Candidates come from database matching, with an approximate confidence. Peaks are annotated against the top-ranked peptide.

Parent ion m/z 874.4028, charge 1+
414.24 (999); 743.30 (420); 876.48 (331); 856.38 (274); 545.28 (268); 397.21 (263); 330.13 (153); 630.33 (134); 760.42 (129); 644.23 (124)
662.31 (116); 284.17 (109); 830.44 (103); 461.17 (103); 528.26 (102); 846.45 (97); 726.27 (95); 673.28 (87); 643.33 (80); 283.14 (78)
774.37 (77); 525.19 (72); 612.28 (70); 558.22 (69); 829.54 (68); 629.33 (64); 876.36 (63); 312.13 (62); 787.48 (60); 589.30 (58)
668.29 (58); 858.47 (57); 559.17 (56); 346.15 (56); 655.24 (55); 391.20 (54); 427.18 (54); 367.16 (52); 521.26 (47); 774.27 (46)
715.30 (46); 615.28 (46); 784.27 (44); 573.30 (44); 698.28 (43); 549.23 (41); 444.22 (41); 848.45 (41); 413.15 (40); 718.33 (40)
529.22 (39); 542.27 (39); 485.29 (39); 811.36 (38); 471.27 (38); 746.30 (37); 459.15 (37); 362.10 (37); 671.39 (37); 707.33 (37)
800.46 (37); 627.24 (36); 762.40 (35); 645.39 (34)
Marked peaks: 283.14 -> PNA internal, 330.13 -> b3, 362.10 -> DDM internal, 397.21 -> y4-NH3, 414.24 -> y4, 459.15 -> DDMP internal, 461.17 -> b4, 528.26 -> y5-NH3, 545.28 -> y5, 558.22 -> b5, 655.24 -> b6-NH3, 715.30 -> a7, 726.27 -> b7-NH3, 743.30 -> b7, 856.38 -> p-H2O
Possible sequences: {"VDDMPNAL": "very strong, 98%"}
Calculated monoisotopic mass: 873.3902 Da
Explained intensity: 48%
Bonds covered: 4 of 7
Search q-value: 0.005
From protein: Hemoglobin subunit alpha (HBA1, P69905)
Residues: 74-81
Protein's organism: Homo sapiens

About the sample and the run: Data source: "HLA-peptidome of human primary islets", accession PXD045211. The biological source of the sample is Homo sapiens. The sample: material: pancreatic islets; clinical group: non-diabetic donor; treatment: none (untreated); extract: HLA class I-bound peptides (W6/32 immunoprecipitation). Sample preparation did not include digestion with a protease. MS used: timsTOF SCP.